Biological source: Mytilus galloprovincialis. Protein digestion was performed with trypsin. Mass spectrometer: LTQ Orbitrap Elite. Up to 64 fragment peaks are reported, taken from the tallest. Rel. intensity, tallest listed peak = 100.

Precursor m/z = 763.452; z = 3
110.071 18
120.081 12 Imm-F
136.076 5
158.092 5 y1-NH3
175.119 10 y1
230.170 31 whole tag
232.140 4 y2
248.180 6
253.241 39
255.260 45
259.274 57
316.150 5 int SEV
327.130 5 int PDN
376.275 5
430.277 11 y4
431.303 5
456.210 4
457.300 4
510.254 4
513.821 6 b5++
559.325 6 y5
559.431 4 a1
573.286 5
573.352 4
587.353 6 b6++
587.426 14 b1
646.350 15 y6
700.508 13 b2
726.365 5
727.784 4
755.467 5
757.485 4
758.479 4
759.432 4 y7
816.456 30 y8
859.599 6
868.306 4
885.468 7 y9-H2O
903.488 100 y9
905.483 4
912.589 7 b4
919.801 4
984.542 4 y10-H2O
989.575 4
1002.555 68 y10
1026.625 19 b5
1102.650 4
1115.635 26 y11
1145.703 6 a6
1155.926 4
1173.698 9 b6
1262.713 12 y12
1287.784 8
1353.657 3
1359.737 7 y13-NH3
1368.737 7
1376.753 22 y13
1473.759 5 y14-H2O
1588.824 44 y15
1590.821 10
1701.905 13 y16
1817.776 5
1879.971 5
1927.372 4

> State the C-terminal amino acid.
Arginine, written R.

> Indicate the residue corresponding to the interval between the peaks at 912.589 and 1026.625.
The gap amounts to 114.036; the matching residue is asparagine (N) at residue mass 114.043.

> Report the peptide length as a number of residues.
17 residues.

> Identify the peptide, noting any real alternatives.
(tmt)-K(tmt)LPDNFLVSGLSEVVGR (99%)

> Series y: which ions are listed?
y1, y2, y4, y5, y6, y7, y8, y9, y10, y11, y12, y13, y15 and y16.